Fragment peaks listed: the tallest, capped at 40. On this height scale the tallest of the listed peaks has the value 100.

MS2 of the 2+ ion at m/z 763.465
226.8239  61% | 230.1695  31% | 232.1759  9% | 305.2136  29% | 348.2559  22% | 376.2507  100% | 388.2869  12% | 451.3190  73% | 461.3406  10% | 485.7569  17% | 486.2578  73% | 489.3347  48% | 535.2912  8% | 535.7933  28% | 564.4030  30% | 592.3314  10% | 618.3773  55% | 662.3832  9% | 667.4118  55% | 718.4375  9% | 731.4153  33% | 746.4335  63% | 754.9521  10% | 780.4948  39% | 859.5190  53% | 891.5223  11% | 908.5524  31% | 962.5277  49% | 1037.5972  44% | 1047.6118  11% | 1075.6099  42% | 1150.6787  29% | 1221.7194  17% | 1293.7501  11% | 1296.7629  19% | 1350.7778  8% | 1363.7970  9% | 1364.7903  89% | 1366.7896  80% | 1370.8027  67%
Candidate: (tmtpro)-AIEQLCLK(tmtpro) (99%)
Mods: a TMTpro tag on the N-terminus and a TMTpro tag on K8; Explained intensity: 58%; Bond coverage: 7 of 7; Protein: Transcription factor CBF/NF-Y/archaeal histone domain-containing protein (Bd0055, Q6MRM1); Position in protein: 34-41; Taxon: Bdellovibrio bacteriovorus; Stretches of unproven order: none
Peak identities: tag ion at 305.2136, a1+ at 348.2559, b1+ at 376.2507, y1+ at 451.3190, a2+ at 461.3406, b2+ at 489.3347, y2+ at 564.4030, b3+ at 618.3773, y3+ at 667.4118, a4+ at 718.4375, b4+ at 746.4335, parent-NH3++ at 754.9521, y4+ at 780.4948, b5+ at 859.5190, y5-NH3+ at 891.5223, y5+ at 908.5524, b6+ at 962.5277, y6+ at 1037.5972, a7+ at 1047.6118, b7+ at 1075.6099, y7+ at 1150.6787

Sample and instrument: The proteins had been digested by trypsin. Analysis was carried out on Orbitrap Fusion Lumos.